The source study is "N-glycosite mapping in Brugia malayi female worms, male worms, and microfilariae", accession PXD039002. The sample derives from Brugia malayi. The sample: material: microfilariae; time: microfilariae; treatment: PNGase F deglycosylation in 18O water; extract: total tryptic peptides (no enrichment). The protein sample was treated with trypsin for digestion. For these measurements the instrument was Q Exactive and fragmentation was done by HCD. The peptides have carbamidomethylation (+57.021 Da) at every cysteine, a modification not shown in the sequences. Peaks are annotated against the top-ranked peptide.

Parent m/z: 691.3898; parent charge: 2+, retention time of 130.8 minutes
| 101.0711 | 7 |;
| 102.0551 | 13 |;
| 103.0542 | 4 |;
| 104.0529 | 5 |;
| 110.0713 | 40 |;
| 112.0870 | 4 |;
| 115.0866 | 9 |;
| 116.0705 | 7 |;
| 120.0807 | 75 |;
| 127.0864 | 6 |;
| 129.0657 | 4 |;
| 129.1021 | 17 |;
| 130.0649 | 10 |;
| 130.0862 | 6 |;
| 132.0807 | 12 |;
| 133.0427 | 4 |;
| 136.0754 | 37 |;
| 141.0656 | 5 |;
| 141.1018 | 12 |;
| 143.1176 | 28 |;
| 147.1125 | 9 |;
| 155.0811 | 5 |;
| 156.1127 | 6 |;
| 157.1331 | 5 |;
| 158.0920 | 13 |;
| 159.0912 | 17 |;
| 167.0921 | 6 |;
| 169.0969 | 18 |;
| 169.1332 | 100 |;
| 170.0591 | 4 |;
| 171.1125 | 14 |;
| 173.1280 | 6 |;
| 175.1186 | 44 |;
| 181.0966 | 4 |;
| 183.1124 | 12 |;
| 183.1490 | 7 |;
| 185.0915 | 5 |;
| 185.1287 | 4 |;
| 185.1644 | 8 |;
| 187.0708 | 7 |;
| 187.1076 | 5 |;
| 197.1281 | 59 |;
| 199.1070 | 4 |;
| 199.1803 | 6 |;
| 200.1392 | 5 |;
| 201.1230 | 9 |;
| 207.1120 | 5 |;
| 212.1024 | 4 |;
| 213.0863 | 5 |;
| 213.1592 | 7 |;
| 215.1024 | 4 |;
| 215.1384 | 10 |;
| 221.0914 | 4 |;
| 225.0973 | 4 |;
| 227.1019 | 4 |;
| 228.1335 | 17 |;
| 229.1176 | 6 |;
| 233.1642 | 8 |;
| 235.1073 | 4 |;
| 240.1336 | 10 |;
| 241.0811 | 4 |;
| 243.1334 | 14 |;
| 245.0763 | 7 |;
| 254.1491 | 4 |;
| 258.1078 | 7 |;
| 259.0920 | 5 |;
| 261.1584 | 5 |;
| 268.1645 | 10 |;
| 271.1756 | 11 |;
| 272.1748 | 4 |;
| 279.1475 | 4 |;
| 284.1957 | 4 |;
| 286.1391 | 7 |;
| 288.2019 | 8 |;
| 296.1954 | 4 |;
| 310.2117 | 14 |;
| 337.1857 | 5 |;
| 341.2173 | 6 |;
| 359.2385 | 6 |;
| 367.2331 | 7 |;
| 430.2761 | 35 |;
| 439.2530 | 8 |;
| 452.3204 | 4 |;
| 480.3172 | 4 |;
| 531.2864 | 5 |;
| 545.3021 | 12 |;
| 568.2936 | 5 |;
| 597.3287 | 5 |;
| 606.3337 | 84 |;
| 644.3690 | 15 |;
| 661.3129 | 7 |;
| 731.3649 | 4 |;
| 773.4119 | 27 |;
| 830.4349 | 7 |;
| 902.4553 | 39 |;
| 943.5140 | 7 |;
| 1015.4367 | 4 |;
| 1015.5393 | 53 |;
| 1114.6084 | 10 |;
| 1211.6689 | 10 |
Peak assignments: 175.1186 -> y(1) | 288.2019 -> y(2) | 359.2385 -> y(3) | 430.2761 -> y(4) | 545.3021 -> y(5) | 644.3690 -> y(6) | 773.4119 -> y(7) | 902.4553 -> y(8) | 1015.5393 -> y(9) | 1114.6084 -> y(10) | 1211.6689 -> y(11) | 606.3337 -> y(11)^2 | 171.1125 -> b(2) | 268.1645 -> b(3) | 367.2331 -> b(4) | 480.3172 -> b(5) | 158.0920 -> y(1)-NH3 | 271.1756 -> y(2)-NH3 | 597.3287 -> y(11)-H2O^2 | 143.1176 -> a(2) | 452.3204 -> a(5) | 258.1078 -> int DAA | 286.1391 -> int VDA | 310.2117 -> int IPV | 439.2530 -> int PVLE | 568.2936 -> int PVLEE | 102.0551 -> imm E | 112.0870 -> imm R-NH3
Ranking:
- GIPVLEEVDAALR [99%]
Mods: none | Chemical formula: C61H104N16O20 | Monoisotopic mass: 1380.7613 Da | Backbone bonds with an ion: 11 of 12 | Protein's organism: Brugia malayi | Measured neutral mass: 1380.765 Da